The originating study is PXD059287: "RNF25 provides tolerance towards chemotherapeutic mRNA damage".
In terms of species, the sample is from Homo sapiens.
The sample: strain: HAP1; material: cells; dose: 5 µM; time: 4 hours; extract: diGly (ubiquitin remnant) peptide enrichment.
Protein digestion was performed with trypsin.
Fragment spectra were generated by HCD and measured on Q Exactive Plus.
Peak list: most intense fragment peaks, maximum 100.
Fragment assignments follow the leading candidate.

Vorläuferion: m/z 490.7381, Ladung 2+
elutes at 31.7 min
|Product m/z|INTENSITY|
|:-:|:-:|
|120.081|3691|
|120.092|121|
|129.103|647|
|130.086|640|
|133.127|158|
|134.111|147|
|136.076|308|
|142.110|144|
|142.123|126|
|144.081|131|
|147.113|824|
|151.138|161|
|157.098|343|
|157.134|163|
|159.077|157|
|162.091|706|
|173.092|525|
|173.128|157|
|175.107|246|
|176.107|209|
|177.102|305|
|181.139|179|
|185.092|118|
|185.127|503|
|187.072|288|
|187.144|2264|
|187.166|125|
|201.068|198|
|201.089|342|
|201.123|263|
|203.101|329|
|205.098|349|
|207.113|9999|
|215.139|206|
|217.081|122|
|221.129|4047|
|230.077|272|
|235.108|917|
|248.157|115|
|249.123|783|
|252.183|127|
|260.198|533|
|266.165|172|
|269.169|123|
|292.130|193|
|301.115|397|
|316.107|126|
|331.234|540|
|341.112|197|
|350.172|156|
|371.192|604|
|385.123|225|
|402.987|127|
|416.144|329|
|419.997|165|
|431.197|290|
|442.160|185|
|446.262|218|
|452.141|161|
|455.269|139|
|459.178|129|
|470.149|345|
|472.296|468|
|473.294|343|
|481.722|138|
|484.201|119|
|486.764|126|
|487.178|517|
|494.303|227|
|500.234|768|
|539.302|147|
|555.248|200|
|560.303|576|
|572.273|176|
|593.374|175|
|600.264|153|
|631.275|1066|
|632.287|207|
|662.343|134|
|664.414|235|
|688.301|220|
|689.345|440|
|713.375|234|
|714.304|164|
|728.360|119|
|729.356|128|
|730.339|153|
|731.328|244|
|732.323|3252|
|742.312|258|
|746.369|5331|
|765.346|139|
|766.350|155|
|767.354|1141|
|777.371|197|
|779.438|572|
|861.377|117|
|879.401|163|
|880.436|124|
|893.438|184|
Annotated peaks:
- 147.11: y(1)
- 260.20: y(2)
- 331.23: y(3)
- 446.26: y(4)
- 560.30: y(5)
- 689.35: y(6)
- 746.37: y(7)
- 893.44: y(8)
- 235.11: b(2)
- 292.13: b(3)
- 129.10: y(1)-H2O
- 130.09: y(1)-NH3
- 728.36: y(7)-H2O
- 207.11: a(2)
- 157.13: internal-AL-CO
- 159.08: internal-GE-CO
- 177.10: internal-FG-CO
- 185.13: internal-AL
- 187.07: internal-GE
- 205.10: internal-FG
- 230.08: internal-ND
- 301.12: internal-GEN
- 416.14: internal-GEND
- 120.08: F immonium
Interpretation: SFGENDALK (0.99)
Modifications: none
Theoretical neutral mass: 979.4611 Da
Cleavages seen: 8 of 8
Species: Homo sapiens